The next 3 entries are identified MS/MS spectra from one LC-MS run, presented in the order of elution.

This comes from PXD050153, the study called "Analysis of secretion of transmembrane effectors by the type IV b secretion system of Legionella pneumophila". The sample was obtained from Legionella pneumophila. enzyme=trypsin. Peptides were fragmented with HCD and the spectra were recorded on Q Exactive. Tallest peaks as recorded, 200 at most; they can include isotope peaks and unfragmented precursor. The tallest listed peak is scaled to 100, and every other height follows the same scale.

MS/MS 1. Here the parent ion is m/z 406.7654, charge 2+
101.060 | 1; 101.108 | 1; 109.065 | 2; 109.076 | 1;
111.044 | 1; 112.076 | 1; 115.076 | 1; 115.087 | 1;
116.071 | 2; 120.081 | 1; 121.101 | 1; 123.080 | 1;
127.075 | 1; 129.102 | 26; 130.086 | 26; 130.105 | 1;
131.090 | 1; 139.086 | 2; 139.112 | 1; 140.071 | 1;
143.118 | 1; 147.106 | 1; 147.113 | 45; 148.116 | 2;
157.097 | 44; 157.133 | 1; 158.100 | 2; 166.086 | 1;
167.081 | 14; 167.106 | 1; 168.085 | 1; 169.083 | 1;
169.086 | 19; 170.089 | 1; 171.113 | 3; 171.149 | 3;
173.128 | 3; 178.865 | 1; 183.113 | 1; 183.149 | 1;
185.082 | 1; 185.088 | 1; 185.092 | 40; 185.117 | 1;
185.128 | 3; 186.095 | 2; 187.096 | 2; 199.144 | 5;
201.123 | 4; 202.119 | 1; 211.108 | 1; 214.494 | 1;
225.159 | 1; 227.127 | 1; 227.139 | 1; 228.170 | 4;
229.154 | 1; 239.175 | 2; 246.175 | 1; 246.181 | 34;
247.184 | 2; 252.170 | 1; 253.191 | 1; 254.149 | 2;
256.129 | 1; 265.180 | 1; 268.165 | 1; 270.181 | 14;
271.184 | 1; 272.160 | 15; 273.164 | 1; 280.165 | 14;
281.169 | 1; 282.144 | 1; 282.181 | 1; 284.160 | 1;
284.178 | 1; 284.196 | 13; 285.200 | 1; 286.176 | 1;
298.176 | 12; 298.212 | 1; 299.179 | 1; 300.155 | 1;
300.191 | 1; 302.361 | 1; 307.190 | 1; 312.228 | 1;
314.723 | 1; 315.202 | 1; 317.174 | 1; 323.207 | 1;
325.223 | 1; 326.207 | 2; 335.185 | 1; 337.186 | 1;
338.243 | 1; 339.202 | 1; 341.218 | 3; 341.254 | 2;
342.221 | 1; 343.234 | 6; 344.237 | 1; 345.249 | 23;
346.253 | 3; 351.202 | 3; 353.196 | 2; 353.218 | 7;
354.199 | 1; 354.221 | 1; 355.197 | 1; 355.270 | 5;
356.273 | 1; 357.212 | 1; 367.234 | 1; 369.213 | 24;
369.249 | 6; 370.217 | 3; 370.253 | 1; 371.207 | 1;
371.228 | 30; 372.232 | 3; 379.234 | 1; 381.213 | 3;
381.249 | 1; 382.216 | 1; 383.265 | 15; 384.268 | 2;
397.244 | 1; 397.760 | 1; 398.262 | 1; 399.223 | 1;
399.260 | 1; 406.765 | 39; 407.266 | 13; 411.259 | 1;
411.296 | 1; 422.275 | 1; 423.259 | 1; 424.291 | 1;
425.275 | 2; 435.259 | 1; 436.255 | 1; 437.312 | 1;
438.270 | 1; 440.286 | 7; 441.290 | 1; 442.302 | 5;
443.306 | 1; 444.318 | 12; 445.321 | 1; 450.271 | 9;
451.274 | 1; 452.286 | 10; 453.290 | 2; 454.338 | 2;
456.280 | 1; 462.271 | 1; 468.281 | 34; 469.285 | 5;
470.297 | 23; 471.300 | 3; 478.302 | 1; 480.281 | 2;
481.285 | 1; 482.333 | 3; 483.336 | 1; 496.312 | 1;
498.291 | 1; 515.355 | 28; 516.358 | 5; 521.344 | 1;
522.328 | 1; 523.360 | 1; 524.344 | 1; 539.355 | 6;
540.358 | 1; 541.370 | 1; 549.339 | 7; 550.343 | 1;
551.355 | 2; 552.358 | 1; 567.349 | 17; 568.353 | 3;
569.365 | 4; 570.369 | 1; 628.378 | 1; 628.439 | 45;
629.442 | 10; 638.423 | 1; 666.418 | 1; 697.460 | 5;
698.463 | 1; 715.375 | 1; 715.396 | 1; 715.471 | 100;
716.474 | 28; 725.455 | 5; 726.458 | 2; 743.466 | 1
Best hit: PSLAVVVK
Match confidence: 99%
Chemical formula: C38H69N9O10
Monoisotopic mass: 811.5167 Da
Explained intensity: 83%
Order not shown by the fragments: none
Peak labels: y7 715.471 | y1 147.113 | y6 628.439 | a2 157.097 | b2 185.092 | parent²⁺ 406.765 | y2 246.181 | b5 468.281 | internal SLAV 371.228 | y5 515.355 | y7+i 716.474 | y1-NH3 130.086 | y1-H2O 129.102 | b4 369.213 | y3 345.249 | b6 567.349 | internal LAVV 383.265 | internal SLA 272.160 | b2-H2O 167.081 | b3-H2O 280.165 | a3 270.181 | internal LAV 284.196 | parent²⁺+i 407.266 | y4 444.318 | b3 298.176 | y6+i 629.442 | b5-H2O 450.271 | b6-H2O 549.339 | a5 440.286 | internal AVVV 369.249 | a6 539.355 | b5+i 469.285 | y5+i 516.358 | y7-H2O 697.460 | internal VV 199.144 | y2-H2O 228.170 | internal SL 201.123 | internal AV 171.113 | b6+i 568.353 | internal SLAV+i 372.232 | a4 341.218 | internal LA 185.128 | b4-H2O 351.202 | internal VV-CO 171.149 | internal SL-CO 173.128 | b4+i 370.217 | y3+i 346.253 | y2+i 247.184 | b2+i 186.095 | internal LAVV+i 384.268 | a2+i 158.100 | y1+i 148.116 | internal SLA-H2O 254.149 | y4+i 445.321 | a6+i 540.358 | b5-H2O+i 451.274 | internal VVV 298.212 | parent-H2O²⁺ 397.760 | y7-H2O+i 698.463 | internal LAV+i 285.200 | b6-H2O+i 550.343 | internal AV-CO 143.118 | a3+i 271.184 | internal SLA+i 273.164 | b3+i 299.179 | y1-NH3+i 131.090 | a5+i 441.290 | b7 666.418 | b3-H2O+i 281.169 | a7 638.423 | y2-NH3 229.154 | y1-H2O+i 130.105 | b2-H2O+i 168.085 | internal SL-H2O 183.113 | internal AVVV+i 370.253 | internal LA-CO 157.133 | immonium K 101.108 | parent-H2O²⁺+i 398.262 | y6²⁺ 314.723 | a4+i 342.221

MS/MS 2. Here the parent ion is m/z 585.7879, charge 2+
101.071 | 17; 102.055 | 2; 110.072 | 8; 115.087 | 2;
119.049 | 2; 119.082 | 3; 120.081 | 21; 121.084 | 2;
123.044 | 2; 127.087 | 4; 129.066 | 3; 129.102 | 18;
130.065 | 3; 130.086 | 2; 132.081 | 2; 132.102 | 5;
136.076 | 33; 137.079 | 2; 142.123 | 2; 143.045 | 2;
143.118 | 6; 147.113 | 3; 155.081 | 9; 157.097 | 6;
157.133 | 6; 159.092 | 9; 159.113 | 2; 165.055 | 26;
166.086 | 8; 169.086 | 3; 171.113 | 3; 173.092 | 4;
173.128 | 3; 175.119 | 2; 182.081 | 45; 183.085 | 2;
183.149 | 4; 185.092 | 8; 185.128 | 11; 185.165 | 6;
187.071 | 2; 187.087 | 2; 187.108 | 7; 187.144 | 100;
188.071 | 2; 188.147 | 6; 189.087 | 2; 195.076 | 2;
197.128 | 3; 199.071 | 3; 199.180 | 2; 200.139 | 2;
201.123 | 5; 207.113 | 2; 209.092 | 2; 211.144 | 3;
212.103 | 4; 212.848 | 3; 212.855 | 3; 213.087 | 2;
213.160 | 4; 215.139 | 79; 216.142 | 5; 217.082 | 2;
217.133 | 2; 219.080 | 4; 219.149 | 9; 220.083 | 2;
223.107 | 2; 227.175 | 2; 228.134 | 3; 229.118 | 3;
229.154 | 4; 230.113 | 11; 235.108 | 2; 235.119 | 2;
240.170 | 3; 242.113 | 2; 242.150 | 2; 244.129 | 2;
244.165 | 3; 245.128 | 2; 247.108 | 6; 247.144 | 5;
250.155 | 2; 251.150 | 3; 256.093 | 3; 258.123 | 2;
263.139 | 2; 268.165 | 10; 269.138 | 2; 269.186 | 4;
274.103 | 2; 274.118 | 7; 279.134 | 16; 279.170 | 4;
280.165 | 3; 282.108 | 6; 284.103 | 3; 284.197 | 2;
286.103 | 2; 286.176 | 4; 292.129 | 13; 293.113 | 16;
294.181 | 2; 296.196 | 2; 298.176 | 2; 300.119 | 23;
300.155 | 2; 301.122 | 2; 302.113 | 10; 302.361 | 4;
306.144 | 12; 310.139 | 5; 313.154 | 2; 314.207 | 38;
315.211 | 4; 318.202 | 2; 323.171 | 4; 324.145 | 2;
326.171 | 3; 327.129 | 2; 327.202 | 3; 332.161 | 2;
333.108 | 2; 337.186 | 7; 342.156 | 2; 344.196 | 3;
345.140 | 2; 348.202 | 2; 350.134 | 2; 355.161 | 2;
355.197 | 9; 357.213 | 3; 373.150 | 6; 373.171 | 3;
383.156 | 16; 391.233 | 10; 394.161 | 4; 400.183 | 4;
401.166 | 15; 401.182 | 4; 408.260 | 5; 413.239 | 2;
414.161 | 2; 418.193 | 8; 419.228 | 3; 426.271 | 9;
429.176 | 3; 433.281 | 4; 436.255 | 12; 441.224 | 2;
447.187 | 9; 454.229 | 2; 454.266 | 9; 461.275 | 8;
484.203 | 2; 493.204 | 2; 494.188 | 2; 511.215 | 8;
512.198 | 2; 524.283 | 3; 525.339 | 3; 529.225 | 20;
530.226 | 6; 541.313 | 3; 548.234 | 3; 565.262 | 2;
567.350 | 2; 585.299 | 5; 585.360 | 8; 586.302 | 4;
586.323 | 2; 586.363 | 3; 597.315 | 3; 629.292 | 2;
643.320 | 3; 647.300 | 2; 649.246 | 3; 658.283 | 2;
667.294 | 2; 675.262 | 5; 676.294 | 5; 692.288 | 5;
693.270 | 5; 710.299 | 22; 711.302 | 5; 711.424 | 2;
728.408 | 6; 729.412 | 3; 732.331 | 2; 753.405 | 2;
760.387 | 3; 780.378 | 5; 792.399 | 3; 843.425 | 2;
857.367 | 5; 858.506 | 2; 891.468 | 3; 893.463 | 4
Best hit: TIVFPSDTQY
Match confidence: 99%
Chemical formula: C54H79N11O18
Monoisotopic mass: 1169.5605 Da
Explained intensity: 45%
Order not shown by the fragments: T1-I2, P5-D7
Peak labels: a2 187.144 | b2 215.139 | y1 182.081 | b3 314.207 | immonium Y 136.076 | internal PSD 300.119 | y6 710.299 | immonium F 120.081 | internal PSDTQ 529.225 | immonium Q 101.071 | y2-NH3 293.113 | internal PSDT 401.166 | y2-H2O 292.129 | internal FPSD 447.187 | b4 461.275 | internal PSD-H2O 282.108 | internal PSDTQ+i 530.226 | a2+i 188.147 | y7 857.367 | y2 310.139 | y6-H2O 692.288 | b2+i 216.142 | y6+i 711.302 | y6-NH3 693.270 | b3+i 315.211 | a4 433.281 | y3-NH3 394.161 | b7 760.387 | internal VFP 344.196 | b2-H2O 197.128 | b3-H2O 296.196 | y1+i 183.085 | internal DTQ-H2O 327.129 | immonium F+i 121.084 | internal FPS 332.161 | internal DTQ 345.140 | internal PSD+i 301.122 | immonium Y+i 137.079 | b8-H2O 843.425

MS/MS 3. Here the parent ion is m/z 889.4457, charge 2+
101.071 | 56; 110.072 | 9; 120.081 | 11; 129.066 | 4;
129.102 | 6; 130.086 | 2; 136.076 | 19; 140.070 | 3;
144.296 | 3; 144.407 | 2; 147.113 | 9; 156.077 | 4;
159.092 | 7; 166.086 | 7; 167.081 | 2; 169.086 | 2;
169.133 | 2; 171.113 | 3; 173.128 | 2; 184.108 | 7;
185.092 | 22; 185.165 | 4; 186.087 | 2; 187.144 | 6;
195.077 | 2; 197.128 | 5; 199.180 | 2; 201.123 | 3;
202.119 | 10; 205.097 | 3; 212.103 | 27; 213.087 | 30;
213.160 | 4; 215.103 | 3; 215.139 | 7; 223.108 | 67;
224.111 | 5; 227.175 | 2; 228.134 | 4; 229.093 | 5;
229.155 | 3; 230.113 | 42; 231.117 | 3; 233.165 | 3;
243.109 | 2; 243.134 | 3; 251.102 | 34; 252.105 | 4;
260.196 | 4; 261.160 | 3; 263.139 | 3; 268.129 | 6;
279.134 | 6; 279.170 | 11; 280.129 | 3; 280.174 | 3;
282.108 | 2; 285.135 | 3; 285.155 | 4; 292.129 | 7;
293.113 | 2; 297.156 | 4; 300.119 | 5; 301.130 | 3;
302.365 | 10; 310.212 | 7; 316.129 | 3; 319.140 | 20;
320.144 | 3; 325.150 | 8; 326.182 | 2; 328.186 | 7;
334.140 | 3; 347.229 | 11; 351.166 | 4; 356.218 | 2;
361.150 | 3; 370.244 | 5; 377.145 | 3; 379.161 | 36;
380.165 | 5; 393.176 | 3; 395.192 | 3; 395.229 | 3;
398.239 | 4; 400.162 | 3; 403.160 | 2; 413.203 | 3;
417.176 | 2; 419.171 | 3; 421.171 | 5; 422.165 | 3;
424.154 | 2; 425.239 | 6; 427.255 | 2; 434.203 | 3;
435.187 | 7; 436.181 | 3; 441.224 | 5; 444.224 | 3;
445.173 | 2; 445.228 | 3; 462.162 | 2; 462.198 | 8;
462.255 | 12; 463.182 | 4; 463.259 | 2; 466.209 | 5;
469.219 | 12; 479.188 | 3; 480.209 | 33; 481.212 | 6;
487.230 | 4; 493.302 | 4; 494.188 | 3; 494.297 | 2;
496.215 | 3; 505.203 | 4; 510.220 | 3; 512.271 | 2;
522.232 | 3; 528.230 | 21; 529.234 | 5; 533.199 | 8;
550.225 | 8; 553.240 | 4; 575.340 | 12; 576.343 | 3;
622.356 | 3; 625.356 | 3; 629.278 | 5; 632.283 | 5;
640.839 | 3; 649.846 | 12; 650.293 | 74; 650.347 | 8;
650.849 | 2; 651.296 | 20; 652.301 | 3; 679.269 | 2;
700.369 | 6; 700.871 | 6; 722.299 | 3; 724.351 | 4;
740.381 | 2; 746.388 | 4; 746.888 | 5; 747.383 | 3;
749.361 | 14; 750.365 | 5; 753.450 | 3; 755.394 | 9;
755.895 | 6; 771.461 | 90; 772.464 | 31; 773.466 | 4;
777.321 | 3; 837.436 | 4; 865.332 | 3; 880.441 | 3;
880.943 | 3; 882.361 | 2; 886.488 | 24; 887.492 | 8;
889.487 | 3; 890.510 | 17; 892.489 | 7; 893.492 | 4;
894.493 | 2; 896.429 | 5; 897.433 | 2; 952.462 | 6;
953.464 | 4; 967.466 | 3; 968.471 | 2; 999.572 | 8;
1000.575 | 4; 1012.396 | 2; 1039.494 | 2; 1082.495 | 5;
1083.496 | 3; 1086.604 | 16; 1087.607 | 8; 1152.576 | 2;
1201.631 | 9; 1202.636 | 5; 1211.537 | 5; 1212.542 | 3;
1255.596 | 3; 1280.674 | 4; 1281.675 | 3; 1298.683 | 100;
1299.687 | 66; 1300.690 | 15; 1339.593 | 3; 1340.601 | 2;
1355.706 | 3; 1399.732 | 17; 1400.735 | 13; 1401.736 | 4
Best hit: SYQTPDSLDPVLDSLK
Match confidence: 99%
Chemical formula: C78H124N18O29
Monoisotopic mass: 1776.8782 Da
Explained intensity: 64%
Order not shown by the fragments: S1-Y2, P10-V11
Peak labels: y12 1298.683 | y7 771.461 | a2 223.108 | y12+i 1299.687 | immonium Q 101.071 | internal QT 230.113 | b3 379.161 | b2 251.102 | b4 480.209 | y7+i 772.464 | internal PD 213.087 | internal QT-H2O 212.103 | y8 886.488 | internal PD-CO 185.092 | internal PDSLD 528.230 | immonium Y 136.076 | y13 1399.732 | y10 1086.604 | y12+2i 1300.690 | y13+i 1400.735 | y5 575.340 | y12²⁺ 649.846 | y4 462.255 | y3 347.229 | internal QT-CO 202.119 | y14-H2O²⁺ 755.394 | y1 147.113 | y11 1201.631 | b4-H2O 462.198 | y12²⁺+i 650.347 | y10+i 1087.607 | y8+i 887.492 | y9 999.572 | internal YQ 292.129 | internal VLD 328.186 | internal PVL 310.212 | y13²⁺+i 700.871 | y14-H2O²⁺+i 755.895 | internal LDPV 425.239 | y1-H2O 129.102 | y13²⁺ 700.369 | b4+i 481.212 | y11+i 1202.636 | a2+i 224.111 | internal PDS 300.119 | b3+i 380.165 | internal PV 197.128 | internal PDSLD+i 529.234 | internal VL-CO 185.165 | y12-H2O 1280.674 | y9+i 1000.575 | internal VL 213.160 | y7+2i 773.466 | y13+2i 1401.736 | b2+i 252.105 | b4-NH3 463.182 | y2 260.196 | a3 351.166 | y7-H2O 753.450 | y12-H2O+i 1281.675 | y5+i 576.343 | internal SL 201.123 | parent-H2O²⁺+i 880.943 | y4-NH3 445.228 | internal YQT 393.176 | b3-H2O 361.150 | internal QT+i 231.117 | parent-H2O²⁺ 880.441 | internal PDSL 413.203 | internal PVLDSL 625.356 | y12-H2O²⁺ 640.839 | y12²⁺+2i 650.849 | y1-NH3 130.086 | internal PDS-H2O 282.108 | internal PVLDS 512.271 | internal PV-CO 169.133 | y4+i 463.259 | internal SL-CO 173.128